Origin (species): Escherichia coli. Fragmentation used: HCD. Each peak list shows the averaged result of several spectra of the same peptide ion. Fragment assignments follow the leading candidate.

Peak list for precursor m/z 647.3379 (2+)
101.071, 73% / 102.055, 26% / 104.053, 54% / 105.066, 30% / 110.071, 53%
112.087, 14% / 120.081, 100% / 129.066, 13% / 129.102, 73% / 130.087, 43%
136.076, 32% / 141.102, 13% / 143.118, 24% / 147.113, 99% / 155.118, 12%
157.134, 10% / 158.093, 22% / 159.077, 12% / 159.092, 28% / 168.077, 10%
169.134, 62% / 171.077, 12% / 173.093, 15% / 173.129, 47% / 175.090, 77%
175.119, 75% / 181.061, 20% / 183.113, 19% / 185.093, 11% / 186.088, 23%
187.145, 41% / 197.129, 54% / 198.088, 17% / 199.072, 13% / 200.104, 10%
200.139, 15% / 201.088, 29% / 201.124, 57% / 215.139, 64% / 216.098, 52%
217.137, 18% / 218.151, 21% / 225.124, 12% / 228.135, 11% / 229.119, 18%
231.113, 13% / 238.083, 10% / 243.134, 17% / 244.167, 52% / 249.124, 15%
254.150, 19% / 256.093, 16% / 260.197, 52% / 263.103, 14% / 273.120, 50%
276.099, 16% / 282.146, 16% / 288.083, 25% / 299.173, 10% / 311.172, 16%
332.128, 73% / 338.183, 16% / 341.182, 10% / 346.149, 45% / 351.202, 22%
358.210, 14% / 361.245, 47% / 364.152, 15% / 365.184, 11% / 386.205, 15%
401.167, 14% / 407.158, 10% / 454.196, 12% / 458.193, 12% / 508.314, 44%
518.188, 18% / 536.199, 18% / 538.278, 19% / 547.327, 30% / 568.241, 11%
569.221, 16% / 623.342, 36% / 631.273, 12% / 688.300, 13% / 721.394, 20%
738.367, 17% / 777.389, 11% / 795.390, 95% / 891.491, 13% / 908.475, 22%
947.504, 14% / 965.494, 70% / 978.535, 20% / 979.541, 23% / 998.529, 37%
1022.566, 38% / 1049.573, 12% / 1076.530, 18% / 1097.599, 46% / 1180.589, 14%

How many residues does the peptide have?
A total of 12 residues.

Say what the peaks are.
147.11 = y1, 260.20 = y2, 361.25 = y3, 508.31 = y4, 623.34 = y5, 738.37 = y6, 795.39 = y7, 908.48 = y8, 965.49 = y9, 1180.59 = y11, 201.12 = b2, 386.21 = b4, 129.10 = y1-H2O, 130.09 = y1-NH3, 1076.53 = y10-NH3, 183.11 = b2-H2O, 311.17 = b3-H2O, 173.13 = a2, 358.21 = a4, 228.14 = internal GLG, 273.12 = internal SQG, 288.08 = internal GDD, 299.17 = internal QGL, 364.15 = internal DFT, 401.17 = internal LGDD, 101.07 = Q immonium, 120.08 = F immonium

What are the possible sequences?
ISQGLGDDFTLK 99%

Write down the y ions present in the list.
y1, y2, y3, y4, y5, y6, y7, y8, y9 and y11.

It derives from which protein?
Ferrienterobactin receptor (fepA, P05825), residues 470 to 481.

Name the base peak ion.
The annotation at m/z 120.081 is F immonium, which stands for the immonium ion of phenylalanine.